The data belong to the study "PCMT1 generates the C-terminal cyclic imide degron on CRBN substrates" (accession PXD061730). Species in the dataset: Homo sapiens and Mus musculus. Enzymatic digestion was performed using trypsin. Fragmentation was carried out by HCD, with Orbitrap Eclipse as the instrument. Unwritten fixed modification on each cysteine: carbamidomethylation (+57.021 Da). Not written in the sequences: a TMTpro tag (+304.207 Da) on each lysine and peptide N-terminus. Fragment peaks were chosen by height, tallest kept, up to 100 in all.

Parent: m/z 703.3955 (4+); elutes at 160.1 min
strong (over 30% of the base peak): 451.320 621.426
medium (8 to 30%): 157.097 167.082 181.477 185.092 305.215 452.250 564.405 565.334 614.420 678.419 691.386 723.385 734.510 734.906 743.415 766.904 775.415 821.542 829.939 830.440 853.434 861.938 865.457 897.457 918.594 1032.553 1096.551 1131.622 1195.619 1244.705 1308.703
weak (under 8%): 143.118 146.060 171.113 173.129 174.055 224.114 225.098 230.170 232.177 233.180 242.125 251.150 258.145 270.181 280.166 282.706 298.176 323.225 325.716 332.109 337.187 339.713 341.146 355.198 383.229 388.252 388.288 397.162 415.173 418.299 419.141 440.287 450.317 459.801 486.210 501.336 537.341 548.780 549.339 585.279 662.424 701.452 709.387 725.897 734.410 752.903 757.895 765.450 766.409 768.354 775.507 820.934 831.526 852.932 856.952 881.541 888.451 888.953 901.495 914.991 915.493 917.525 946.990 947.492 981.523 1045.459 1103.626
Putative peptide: M(+15.99)LISSEDVLHSW(+3.99)AVPSLGLK - highly likely
Matched intensity: 73%
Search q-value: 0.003
Neutral mass: 2809.553 Da
Order taken from the database: S5-E6
Marked peaks:
143.118	internal-AV-CO
157.097	internal-PS-CO
167.082	internal-PS-H2O
171.113	internal-AV
185.092	internal-PS
225.098	internal-HS
251.150	internal-LH
258.145	internal-SLG
280.166	internal-PSL-H2O
282.706	y2++
298.176	internal-PSL
305.215	cleaved tag
332.109	internal-SED
355.198	internal-AVPS
397.162	internal-HSW(+3.99)-H2O
415.173	internal-HSW(+3.99)
419.141	internal-SSED
451.320	y1
452.250	b1
459.801	y6++
486.210	internal-HSW(+3.99)A
501.336	b2-CH4SO
537.341	a2
564.405	y2
565.334	b2
614.420	b3-CH4SO
621.426	y3
678.419	b3
701.452	b4-CH4SO
723.385	b10++
734.510	y4
757.895	b11-H2O++
765.450	b4
766.904	b11++
821.542	y5
852.932	b12-H2O++
853.434	b12-H2O++ isotope
861.938	b12++
888.451	b13-H2O++
888.953	b13-H2O++ isotope
897.457	b13++
917.525	b6-CH4SO
918.594	y6
946.990	b14++
947.492	b14++ isotope
981.523	b6
1032.553	b7-CH4SO
1096.551	b7
1131.622	b8-CH4SO
1195.619	b8
1244.705	b9-CH4SO
1308.703	b9